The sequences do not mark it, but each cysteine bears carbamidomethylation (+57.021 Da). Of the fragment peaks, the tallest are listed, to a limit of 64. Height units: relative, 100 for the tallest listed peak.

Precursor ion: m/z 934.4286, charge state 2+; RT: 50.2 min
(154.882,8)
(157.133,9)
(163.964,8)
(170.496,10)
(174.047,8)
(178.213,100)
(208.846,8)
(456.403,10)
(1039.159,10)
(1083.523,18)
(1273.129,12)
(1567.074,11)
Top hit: AIEENNNFSK(gg)MAEEK (about even, 45%); or AIEENNNFSKMAEEK(gg) (less likely, 10%); or ALEENNNFSK(gg)MAEEK (less likely, 5%)
Observed mass: 1866.843 Da
Ion assignments, taking the likeliest candidate: [(157.133, "a2"), (1083.523, "y8")]

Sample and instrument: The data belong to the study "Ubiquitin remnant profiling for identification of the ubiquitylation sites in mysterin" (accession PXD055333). Sampled organism(s): Homo sapiens. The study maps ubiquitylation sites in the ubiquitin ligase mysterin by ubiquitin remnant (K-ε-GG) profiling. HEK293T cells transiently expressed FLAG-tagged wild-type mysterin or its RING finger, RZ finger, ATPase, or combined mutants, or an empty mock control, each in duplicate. Sample details: strain: HEK293T; material: cells; genotype: mysterin ATPase mutant (K2426A/K2775A) overexpression; extract: K-ε-GG ubiquitin remnant peptide enrichment. Peptides were produced with trypsin as the protease. Run on Orbitrap Fusion Lumos, fragmented with HCD.